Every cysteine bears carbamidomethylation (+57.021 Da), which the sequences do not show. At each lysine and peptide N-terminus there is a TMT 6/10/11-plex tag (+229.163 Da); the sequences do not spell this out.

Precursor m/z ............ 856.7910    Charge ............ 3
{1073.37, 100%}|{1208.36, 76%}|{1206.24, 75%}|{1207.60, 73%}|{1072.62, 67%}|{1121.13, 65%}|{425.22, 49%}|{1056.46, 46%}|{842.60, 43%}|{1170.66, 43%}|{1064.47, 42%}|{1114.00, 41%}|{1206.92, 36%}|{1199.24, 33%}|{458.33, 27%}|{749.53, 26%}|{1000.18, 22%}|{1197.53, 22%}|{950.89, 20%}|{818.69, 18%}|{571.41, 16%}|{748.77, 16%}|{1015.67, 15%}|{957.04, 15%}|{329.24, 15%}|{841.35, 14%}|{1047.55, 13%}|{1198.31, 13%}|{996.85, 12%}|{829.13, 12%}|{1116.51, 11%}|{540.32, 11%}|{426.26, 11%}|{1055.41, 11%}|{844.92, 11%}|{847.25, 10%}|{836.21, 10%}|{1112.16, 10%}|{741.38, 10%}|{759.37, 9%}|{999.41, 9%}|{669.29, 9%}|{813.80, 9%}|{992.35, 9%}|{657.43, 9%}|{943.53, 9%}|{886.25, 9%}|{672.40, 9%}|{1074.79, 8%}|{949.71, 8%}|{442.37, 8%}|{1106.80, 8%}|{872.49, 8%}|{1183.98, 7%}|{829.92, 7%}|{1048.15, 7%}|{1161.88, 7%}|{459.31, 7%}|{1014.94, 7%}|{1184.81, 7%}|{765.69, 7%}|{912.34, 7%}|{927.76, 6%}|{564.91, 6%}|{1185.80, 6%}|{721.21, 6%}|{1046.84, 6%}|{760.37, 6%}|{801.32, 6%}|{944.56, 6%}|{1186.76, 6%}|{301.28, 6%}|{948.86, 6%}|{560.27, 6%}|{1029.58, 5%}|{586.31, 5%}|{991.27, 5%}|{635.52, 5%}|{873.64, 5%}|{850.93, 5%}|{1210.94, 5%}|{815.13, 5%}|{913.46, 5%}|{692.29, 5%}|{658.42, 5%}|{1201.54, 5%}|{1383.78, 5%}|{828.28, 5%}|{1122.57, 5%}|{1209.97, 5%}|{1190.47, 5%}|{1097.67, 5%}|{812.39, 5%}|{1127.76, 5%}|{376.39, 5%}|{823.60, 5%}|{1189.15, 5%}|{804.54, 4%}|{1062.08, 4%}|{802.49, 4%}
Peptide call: VIETSLAELNKNEEDSYR
How sure: 99%
Modifications: only the fixed ones | Intensity explained: 27% | Bond coverage: 16 of 17 | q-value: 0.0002 | Protein: Small ribosomal subunit protein eS1 (PAPYR_7899, A0ABQ9YMN6) | Position in protein: 66-83 | Precursor neutral mass: 2567.351 Da
Fragment annotation:
b8 or b15(2+): 1072.62
y3: 425.22
y16(2+): 1064.47
b17(2+): 1197.53
b13(2+): 950.89
b3: 571.41
y10(2+): 748.77
b1: 329.24
b11(2+): 829.13
b16(2+): 1116.51
y4: 540.32
y3 M+1: 426.26
b5-18: 741.38
b5: 759.37
y15(2+): 999.41
y5: 669.29
y11(2+): 813.80
b7: 943.53
b12(2+): 886.25
b4: 672.40
b2: 442.37
b6: 872.49
y7: 912.34
b5 M+1: 760.37
b7 M+1: 944.56
a1: 301.28
b6 M+1: 873.64
y7 M+1: 913.46
y9(2+): 692.29
y9: 1383.78

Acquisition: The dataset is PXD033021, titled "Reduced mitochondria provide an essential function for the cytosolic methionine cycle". This sample is of Paratrimastix pyriformis origin. Experimental condition: material: cells; tmt channels: differential centrifugation subcellular fractions (LOPIT). Digestion of the proteins employed trypsin. The peptide ions were fragmented by CID; the mass spectrometer was Orbitrap Fusion. Fragment tolerance: 0.5 m/z.